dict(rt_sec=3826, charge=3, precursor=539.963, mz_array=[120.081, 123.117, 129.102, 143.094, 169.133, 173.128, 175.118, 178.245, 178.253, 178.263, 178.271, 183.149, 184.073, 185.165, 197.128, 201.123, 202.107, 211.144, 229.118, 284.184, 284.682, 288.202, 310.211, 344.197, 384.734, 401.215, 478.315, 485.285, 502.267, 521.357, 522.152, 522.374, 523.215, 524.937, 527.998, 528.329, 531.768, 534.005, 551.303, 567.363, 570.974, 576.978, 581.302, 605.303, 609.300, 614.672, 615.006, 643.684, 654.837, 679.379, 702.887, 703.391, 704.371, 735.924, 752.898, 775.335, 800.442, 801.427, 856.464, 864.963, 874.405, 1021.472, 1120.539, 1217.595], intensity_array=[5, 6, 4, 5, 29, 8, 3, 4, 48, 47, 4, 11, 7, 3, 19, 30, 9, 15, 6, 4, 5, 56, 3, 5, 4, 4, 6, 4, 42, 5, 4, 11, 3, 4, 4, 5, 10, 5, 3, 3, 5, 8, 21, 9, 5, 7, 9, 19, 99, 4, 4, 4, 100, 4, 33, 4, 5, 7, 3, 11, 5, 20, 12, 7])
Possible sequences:
* LPVFVSRDPGFDLR - 99%
Molecular formula: C75H116N20O20
Intensity explained: 57%
Cleavages seen: 8 of 13
Observed mass: 1616.867 Da
Order taken from the database: S6-D8, P9-D12
Annotated peaks:
120.081  Imm-F
169.133  internal PV-CO
175.118  y1
183.149  a2
197.128  internal PV
201.123  internal DL-CO
211.144  b2
229.118  internal DL
288.202  y2
310.211  b3
344.197  internal PVF
502.267  y13+++
531.768  y9++
581.302  y10++
654.837  y11++
704.371  y6
752.898  y13++

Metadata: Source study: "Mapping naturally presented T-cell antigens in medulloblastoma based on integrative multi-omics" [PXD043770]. The analysed material came from Homo sapiens. Experimental condition: material: brain tumor tissue; clinical group: medulloblastoma; extract: HLA class II immunoprecipitation (Tü39 and L243). Enzyme field: none; sample not digested. Measured on Orbitrap Fusion Lumos (HCD).